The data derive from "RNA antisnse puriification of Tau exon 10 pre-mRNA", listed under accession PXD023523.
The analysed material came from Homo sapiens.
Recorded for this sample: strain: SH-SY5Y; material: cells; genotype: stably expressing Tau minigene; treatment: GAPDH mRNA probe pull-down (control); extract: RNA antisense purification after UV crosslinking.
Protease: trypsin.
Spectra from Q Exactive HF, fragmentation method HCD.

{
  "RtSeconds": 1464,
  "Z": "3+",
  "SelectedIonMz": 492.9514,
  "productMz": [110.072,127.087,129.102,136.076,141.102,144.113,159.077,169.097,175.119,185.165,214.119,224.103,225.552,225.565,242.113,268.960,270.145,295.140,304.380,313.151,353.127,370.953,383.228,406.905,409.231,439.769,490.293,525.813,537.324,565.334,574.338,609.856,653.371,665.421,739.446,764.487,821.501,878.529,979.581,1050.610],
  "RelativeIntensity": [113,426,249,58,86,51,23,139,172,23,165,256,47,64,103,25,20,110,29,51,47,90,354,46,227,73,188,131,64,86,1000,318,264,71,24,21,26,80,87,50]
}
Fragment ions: 175.12 [y1], 409.23 [y3], 537.32 [y4], 665.42 [y5], 764.49 [y6], 878.53 [y8], 439.77 [y8(2+)], 979.58 [y9], 490.29 [y9(2+)], 1050.61 [y10], 525.81 [y10(2+)], 574.34 [y11(2+)], 383.23 [y11(3+)], 609.86 [y12(2+)], 406.91 [y12(3+)], 653.37 [y13(2+)], 214.12 [b4(2+)], 565.33 [y11-18(2+)], 242.11 [b2-17], 313.15 [b3-17], 144.11 [a1], 141.10 [internal AP-28], 159.08 [internal SA], 169.10 [internal AP], 270.15 [internal PAT], 110.07 [imm(H)]
Suggested sequence: K(carb)SAPATGGVKKPHR 50%; alternatively (carb)-KSAPATGGVKKPHR 35%
Too few site-determining ions to place the modification firmly.
Observed mass: 1475.832 Da